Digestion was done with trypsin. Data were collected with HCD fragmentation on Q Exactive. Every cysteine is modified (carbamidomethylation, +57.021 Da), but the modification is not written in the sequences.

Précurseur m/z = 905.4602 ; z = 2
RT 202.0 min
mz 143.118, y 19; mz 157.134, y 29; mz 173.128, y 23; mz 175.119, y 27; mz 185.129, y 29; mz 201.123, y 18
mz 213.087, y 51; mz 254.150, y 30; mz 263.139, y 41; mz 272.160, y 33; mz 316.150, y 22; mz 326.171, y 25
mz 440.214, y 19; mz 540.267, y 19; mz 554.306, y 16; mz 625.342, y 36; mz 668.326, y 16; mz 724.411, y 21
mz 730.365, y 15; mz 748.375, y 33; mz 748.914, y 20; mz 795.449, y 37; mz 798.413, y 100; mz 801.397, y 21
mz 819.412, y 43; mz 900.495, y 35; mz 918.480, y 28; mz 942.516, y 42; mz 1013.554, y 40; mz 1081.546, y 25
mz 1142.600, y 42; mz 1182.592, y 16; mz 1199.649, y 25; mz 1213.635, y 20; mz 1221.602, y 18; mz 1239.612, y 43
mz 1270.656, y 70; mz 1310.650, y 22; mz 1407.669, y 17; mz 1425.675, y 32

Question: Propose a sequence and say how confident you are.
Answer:
1) VDPDLGAEAFAVAEHLR [99%]

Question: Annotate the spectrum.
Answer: 798.41 = y15^2+, 1270.66 = y12, 942.52 = y8, 1142.60 = y10, 1013.55 = y9, 795.45 = y7, 625.34 = y5, 175.12 = y1, 326.17 = int(PDL), 724.41 = y6, 1213.64 = y11, 540.27 = b5, 554.31 = y4, 668.33 = b7

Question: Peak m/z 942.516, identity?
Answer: m/z 942.516, ion y8, the last 8 residues (FAVAEHLR), charge 1+.

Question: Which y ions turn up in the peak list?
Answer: y1, y4, y5, y6, y7, y8, y9, y10, y11, y12 and y15.

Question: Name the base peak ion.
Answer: m/z: 798.413 | Ion: y15^2+ | Description: the last 15 residues (PDLGAEAFAVAEHLR), charge 2+

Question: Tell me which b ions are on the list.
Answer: b5 and b7.